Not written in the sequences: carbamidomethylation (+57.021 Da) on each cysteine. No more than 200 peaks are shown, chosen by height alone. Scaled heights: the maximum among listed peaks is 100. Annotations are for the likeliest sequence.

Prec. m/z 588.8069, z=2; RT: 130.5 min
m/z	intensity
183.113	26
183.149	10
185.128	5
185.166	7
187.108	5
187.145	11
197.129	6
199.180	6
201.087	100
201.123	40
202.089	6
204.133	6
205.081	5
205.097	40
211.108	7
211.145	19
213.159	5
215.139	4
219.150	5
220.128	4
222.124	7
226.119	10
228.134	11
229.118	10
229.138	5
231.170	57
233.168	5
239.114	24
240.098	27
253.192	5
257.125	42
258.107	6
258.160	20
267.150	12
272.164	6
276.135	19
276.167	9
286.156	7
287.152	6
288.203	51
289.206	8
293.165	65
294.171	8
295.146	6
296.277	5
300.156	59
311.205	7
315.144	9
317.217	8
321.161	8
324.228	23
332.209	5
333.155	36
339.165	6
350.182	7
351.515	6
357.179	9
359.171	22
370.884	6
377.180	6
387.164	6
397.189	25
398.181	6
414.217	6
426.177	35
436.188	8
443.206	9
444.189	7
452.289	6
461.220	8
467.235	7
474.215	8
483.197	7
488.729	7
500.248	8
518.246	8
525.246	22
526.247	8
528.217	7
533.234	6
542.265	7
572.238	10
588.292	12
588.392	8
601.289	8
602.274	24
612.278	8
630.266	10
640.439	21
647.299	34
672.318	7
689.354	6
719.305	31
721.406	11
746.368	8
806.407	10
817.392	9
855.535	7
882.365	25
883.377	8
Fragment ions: y2 231.170, b2 205.097, b3 333.155, b4 461.220, b5 647.299, b6 746.368, b7 817.392, y2-H2O 213.159, b3-H2O 315.144, b4-H2O 443.206, b4-NH3 444.189, b5-NH3 630.266
Putative peptide: GFQQWVAEVL
Certainty: very strong, 99%
Modifications: none
Elemental formula: C56H81N13O15
Theoretical neutral mass: 1175.5975 Da
Bond coverage: 7 of 9
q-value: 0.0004
Measured neutral mass: 1175.599 Da
Cleavage: one end was not made by the enzyme
Stretches of unproven order: G1-F2, V9-L10

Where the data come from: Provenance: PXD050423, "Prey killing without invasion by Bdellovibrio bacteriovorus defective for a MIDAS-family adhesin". Recorded for this sample: organism: Escherichia coli prey with Bdellovibrio bacteriovorus predator; strain: B. bacteriovorus HD100 Δbd0875 on E. coli S17-1; material: empty bdelloplasts enriched by Percoll gradient; genotype: predator deletion of bd0875 (MIDAS adhesin). The digestion used trypsin. The measurements used Q Exactive as the mass spectrometer and HCD for fragmentation.